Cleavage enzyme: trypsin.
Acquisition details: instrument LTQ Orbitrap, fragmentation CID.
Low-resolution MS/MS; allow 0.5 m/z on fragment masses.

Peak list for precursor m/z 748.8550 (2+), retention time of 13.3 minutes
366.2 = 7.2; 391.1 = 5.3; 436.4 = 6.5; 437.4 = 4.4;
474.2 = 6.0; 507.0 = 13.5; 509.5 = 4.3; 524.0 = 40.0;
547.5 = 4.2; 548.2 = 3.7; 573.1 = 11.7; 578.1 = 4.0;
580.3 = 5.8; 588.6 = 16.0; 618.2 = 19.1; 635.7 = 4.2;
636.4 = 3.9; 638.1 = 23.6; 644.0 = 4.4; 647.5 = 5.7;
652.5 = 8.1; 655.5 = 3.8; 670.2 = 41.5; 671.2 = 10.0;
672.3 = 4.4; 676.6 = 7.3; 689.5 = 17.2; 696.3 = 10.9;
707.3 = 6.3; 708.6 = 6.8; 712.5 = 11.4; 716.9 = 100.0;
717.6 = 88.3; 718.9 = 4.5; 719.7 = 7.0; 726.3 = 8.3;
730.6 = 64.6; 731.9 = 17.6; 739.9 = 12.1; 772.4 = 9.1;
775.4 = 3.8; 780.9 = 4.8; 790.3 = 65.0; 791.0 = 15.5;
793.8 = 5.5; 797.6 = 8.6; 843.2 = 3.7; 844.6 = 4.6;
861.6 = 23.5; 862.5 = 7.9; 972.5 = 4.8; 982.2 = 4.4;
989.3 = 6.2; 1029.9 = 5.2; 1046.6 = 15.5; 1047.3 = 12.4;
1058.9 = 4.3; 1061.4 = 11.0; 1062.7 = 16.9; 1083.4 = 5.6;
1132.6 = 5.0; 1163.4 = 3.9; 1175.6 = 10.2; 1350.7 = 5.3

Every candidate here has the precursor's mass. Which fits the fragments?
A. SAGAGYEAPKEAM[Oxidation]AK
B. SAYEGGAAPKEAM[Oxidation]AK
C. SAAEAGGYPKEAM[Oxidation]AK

Option B. How many b and y ions does each candidate match? 10 for A, 14 for B and 7 for C.

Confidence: 0.99
Assigned peaks: 790.3 -> y7, 670.2 -> y13(2+), 524.0 -> y11(2+), 861.6 -> y8, 618.2 -> b7-H2O, 689.5 -> b8-H2O, 588.6 -> y12(2+), 1046.6 -> y11, 739.9 -> prec-H2O(2+), 1061.4 -> b11, 696.3 -> y14-H2O(2+), 1175.6 -> y12, 772.4 -> y7-H2O, 862.5 -> y8 isotope, 436.4 -> y4, 707.3 -> b8, 1350.7 -> b14, 1132.6 -> b12, 972.5 -> y10-NH3, 844.6 -> y8-NH3, 636.4 -> b7